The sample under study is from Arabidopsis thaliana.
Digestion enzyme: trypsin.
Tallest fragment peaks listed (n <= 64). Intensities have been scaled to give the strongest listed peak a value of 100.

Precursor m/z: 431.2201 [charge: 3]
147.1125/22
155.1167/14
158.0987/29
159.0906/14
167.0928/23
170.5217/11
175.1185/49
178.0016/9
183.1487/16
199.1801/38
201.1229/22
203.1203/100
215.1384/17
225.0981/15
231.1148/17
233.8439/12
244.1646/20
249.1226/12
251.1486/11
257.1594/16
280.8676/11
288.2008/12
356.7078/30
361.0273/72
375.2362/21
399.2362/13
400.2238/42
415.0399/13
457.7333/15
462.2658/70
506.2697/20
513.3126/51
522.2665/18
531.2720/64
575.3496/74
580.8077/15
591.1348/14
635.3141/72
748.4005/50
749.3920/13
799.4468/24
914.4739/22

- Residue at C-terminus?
  Residue: arginine (R).

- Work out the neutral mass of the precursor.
  1290.638 Da = 3 × (m/z − 1.00728).

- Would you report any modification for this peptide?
  None.

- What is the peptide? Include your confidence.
  MVFDSHLSSLR
Certainty: 99%

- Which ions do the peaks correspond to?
  175.1185: y1
201.1229: int. LS
203.1203: a2
225.0981: int. SH
231.1148: b2
251.1486: int. HL
288.2008: y2
356.7078: y6++
375.2362: y3
400.2238: y7++
457.7333: y8++
462.2658: y4
522.2665: y9-H2O++
531.2720: y9++
575.3496: y5
580.8077: y10++
799.4468: y7
914.4739: y8

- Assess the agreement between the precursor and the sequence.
  The m/z should be 431.2203 in theory, so the error is -0.5 ppm.

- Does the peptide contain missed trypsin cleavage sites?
  Zero missed sites.

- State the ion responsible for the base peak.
  That peak, m/z 203.1203, is a2: the first 2 residues (MV), charge 1+, minus CO.

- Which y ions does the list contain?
  y1, y2, y3, y4, y5, y6, y7, y8, y9 and y10.